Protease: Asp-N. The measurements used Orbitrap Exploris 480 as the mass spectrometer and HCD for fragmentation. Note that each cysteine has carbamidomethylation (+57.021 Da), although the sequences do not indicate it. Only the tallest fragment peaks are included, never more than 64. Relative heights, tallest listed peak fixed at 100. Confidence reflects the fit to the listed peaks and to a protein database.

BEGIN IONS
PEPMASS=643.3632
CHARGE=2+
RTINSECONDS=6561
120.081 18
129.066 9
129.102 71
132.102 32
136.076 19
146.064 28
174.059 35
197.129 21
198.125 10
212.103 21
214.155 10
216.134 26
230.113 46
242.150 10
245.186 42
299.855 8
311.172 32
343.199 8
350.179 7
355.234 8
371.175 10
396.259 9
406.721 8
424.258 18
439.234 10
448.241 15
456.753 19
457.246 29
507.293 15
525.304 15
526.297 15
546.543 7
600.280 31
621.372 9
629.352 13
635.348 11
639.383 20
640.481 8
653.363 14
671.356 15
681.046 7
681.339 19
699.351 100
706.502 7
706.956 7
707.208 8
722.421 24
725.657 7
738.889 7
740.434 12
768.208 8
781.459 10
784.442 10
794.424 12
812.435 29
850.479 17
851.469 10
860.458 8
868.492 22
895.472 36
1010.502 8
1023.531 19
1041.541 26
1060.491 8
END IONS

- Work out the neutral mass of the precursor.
  (m/z − 1.00728) × 2 = 1284.712 Da.

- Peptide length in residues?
  Length: 11 residues.

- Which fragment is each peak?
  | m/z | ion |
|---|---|
| 132.10 | y1 |
| 245.19 | y2 |
| 174.06 | b1 |
| 600.28 | b5 |
| 699.35 | b6 |
| 350.18 | b6^2+ |
| 812.44 | b7 |
| 406.72 | b7^2+ |
| 457.25 | b8^2+ |
| 1041.54 | b9 |
| 355.23 | y3-H2O |
| 371.18 | b3-H2O |
| 681.34 | b6-H2O |
| 794.42 | b7-H2O |
| 895.47 | b8-H2O |
| 448.24 | b8-H2O^2+ |
| 1023.53 | b9-H2O |
| 146.06 | a1 |
| 671.36 | a6 |
| 784.44 | a7 |
| 198.13 | int SK-H2O |
| 212.10 | int PN |
| 214.16 | int QI-CO |
| 216.13 | int SK |
| 230.11 | int TQ |
| 242.15 | int QI |
| 311.17 | int PNV |
| 343.20 | int LTQ |
| 424.26 | int PNVL |
| 525.30 | int PNVLT |
| 653.36 | int PNVLTQ |

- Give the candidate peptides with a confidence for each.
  {"[+42.0106]-MSKPNVLTQIL": 0.99}

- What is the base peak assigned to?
  The ion b6 gives the peak at m/z 699.351; it corresponds to the first 6 residues (MSKPNV), charge 1+.